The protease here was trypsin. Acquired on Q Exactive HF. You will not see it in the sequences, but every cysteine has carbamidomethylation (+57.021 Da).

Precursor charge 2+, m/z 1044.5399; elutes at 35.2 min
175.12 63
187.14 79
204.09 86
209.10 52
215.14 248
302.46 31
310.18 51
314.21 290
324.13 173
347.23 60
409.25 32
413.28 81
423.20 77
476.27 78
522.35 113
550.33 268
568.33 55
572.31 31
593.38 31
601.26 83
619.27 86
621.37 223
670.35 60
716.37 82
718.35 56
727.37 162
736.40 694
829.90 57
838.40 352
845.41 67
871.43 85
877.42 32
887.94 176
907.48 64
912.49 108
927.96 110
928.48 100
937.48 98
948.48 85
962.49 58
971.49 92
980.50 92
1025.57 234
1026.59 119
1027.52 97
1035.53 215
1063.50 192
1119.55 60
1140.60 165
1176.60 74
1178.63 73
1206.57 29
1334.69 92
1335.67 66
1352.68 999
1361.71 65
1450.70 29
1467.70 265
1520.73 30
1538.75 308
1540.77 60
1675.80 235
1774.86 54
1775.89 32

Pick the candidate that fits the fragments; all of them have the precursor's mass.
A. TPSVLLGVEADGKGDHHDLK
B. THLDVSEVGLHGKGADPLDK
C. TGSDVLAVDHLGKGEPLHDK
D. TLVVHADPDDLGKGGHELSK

TLVVHADPDDLGKGGHELSK, labeled D.

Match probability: 99%
Interpreted peaks: 1352.68 [y13], 736.40 [b7], 838.40 [y16^2], 1538.75 [y15], 314.21 [b3], 550.33 [b5], 1467.70 [y14], 215.14 [b2], 1675.80 [y16], 1025.57 [y10], 621.37 [b6], 1035.53 [prec-18^2], 1063.50 [b10], 887.94 [y17^2], 324.13 [internal HAD], 1140.60 [y11], 727.37 [y7], 927.96 [b18^2], 912.49 [y9], 928.48 [y18-18^2], 937.48 [y18^2], 971.49 [b19^2], 1334.69 [y13-18], 871.43 [b17^2], 948.48 [b9], 413.28 [b4], 187.14 [a2], 476.27 [y4], 423.20 [internal VHAD], 1176.60 [b11], 1335.67 [y13-17], 1361.71 [b13], 347.23 [y3], 670.35 [y6], 962.49 [b19-18^2], 829.90 [y16-17^2], 1774.86 [y17], 209.10 [internal HA], 593.38 [a6], 1520.73 [y15-18], 1450.70 [y14-17]